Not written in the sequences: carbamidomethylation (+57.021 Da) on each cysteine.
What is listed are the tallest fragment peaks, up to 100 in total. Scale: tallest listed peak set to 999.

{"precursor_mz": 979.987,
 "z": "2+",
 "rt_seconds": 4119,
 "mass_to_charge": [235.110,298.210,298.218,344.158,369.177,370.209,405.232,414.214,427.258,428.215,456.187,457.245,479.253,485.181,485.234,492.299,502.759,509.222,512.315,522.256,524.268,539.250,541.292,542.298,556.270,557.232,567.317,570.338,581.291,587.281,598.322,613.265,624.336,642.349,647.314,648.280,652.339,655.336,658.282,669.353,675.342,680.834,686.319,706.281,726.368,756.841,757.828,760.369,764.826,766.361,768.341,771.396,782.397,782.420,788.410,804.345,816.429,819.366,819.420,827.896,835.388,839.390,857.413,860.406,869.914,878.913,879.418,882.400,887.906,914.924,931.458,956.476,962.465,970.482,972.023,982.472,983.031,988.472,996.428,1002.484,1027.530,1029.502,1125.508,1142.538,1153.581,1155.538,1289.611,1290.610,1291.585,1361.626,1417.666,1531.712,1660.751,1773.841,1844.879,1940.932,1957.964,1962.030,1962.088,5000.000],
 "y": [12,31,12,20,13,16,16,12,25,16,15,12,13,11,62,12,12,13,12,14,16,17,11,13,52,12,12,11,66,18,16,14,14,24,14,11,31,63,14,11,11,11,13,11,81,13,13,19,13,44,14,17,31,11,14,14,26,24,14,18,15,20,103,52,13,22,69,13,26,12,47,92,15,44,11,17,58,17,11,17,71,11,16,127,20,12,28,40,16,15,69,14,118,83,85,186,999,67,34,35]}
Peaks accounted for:
- y11, 1290.610
- y12, 1361.626
- y16++, 887.906
- b3, 298.210
- b4, 427.258
- b5, 541.292
- b6, 598.322
- b7, 669.353
- b8, 816.429
- b9, 931.458
- b10, 1002.484
- y10-H2O, 1125.508
- y16-H2O++, 878.913
- y16-NH3++, 879.418
- y17-NH3++, 914.924
- b5-NH3, 524.268
- b6-NH3, 581.291
- b7-NH3, 652.339
Call: IAIENGAFDAVMADHWAK [90%]
Chemical formula: C88H131N23O26S | Intensity explained: 13% | Backbone bonds with an ion: 9 of 17 | Measured neutral mass: 1957.959 Da | Residues whose order the peaks leave open: I1-A2, V11-K18

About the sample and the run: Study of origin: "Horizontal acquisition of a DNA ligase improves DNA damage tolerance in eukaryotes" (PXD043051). In terms of species, the sample is from Adineta vaga. The sample: material: whole animal soluble protein extract. Enzyme: trypsin. Measured on timsTOF Pro.